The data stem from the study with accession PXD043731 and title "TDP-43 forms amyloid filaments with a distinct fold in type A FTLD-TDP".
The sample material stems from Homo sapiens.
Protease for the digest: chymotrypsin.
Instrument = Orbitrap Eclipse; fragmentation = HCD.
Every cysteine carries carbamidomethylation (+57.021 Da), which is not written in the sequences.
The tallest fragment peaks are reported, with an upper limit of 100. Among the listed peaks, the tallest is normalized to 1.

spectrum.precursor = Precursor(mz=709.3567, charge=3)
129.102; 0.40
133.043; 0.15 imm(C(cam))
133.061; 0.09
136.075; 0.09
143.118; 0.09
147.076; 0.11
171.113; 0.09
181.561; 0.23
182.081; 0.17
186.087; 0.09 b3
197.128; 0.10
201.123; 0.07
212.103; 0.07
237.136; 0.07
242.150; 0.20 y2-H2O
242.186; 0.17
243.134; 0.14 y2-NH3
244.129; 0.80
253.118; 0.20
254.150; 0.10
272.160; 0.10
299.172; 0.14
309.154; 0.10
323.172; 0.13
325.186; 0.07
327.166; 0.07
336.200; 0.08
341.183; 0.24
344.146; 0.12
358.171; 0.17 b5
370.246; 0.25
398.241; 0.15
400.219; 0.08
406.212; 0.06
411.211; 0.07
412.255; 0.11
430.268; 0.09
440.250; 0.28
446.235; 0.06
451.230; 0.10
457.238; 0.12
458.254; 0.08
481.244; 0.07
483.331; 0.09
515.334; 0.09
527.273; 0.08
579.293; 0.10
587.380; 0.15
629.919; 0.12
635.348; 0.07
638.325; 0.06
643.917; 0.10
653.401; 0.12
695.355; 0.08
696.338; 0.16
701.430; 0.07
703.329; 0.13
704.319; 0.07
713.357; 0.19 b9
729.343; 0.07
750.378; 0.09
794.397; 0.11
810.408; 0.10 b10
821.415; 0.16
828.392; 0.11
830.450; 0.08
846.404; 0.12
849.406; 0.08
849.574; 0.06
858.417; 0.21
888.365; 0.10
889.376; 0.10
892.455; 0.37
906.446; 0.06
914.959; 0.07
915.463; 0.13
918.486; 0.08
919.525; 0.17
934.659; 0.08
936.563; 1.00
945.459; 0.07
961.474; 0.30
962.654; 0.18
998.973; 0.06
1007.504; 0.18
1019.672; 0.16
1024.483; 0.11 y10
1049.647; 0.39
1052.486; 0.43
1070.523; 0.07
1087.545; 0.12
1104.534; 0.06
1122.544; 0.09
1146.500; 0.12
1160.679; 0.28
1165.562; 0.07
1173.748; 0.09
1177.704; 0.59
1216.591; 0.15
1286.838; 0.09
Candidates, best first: {"GAGATAGNIPPPPPGCPPNAAQL as its M+1 isotope": "60%"}